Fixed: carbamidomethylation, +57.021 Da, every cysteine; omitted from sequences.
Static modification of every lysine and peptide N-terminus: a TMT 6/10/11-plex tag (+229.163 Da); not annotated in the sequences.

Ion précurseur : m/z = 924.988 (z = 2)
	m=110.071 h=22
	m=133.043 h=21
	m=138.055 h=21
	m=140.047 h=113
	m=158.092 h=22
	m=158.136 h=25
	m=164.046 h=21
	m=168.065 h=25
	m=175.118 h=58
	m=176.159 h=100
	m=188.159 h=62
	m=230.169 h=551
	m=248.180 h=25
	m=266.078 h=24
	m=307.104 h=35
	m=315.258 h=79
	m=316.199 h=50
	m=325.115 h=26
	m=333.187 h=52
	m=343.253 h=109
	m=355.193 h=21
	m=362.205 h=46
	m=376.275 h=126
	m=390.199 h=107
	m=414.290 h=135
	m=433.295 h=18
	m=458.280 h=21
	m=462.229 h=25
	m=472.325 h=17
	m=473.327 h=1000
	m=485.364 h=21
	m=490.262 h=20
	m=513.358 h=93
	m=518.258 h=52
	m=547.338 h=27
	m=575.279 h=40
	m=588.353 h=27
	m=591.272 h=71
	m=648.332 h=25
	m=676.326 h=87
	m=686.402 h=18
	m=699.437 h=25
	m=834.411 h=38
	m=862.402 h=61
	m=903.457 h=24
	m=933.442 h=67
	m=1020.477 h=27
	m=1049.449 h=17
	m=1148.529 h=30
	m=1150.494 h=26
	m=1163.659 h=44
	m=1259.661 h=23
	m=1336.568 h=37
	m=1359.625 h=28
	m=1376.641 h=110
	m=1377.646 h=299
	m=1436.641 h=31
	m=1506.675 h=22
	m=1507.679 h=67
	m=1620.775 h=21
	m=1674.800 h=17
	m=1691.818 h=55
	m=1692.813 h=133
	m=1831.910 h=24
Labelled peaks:
mz,ion
133.043,Imm-C(cam)
230.169,whole tag
362.205,a1
376.275,y1
390.199,b1
473.327,y2
490.262,a2
518.258,b2
575.279,b3
588.353,y3
648.332,a4
676.326,b4
834.411,a5
862.402,b5
933.442,b6
1020.477,b7
1148.529,b8
1359.625,b10-NH3
1376.641,b10
Ranking:
1. CQGTWASQLDPK, firm
Formula: C75[13C]8H131N19[15N]2O24S | Monoisotopic mass: 1847.9606 Da | Intensity explained: 53% | Bonds covered: 11 of 11 | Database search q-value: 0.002 | Protein match: SMB domain-containing protein (NEMVEDRAFT_v1g226328, A7RLY4) | Position in protein: 201-212 | Taxon: Nematostella vectensis | Measured neutral mass: 1847.961 Da | Order not fixed by the main ion series: none

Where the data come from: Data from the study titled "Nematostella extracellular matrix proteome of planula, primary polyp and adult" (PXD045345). Source organism: Nematostella vectensis. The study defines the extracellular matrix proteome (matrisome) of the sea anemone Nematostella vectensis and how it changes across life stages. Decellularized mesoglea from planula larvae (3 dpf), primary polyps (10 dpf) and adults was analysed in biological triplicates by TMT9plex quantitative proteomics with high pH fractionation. Experimental condition: material: decellularized mesoglea (extracellular matrix). enzyme=trypsin. MS/MS acquired on Q Exactive.